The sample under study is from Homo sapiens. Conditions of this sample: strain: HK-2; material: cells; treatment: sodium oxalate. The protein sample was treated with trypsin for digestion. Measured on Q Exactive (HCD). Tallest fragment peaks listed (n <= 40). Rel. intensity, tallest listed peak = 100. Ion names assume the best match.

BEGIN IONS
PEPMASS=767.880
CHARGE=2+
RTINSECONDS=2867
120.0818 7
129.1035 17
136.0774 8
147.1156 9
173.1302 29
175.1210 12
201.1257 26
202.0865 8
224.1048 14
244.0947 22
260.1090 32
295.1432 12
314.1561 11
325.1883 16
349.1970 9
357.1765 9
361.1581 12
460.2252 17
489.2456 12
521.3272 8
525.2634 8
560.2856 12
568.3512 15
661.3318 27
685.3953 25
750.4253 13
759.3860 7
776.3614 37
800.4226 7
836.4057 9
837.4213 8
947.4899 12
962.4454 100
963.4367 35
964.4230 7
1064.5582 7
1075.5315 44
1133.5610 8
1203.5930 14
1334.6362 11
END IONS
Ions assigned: 175.1210 = y_1 +R, 489.2456 = y_4 +GQE, 560.2856 = y_5 +A, 661.3318 = y_6 +T, 776.3614 = y_7 +D, 962.4454 = y_8 +W, 1075.5315 = y_9 +I, 1203.5930 = y_10 +Q, 1334.6362 = y_11 +M, 201.1257 = b_2 +VT, 460.2252 = b_4 +MQ, 759.3860 = b_6 +IW, 314.1561 = b_3-H2O, 173.1302 = a_2, 260.1090 = internal MQ, 361.1581 = internal TMQ
Shortlist:
  VTMQIWDTAGQER 0.99
Mods: none
Elemental formula: C65H103N19O22S
Theoretical neutral mass: 1533.7246 Da
Bonds covered: 9 of 12
Termini: one end was not made by the enzyme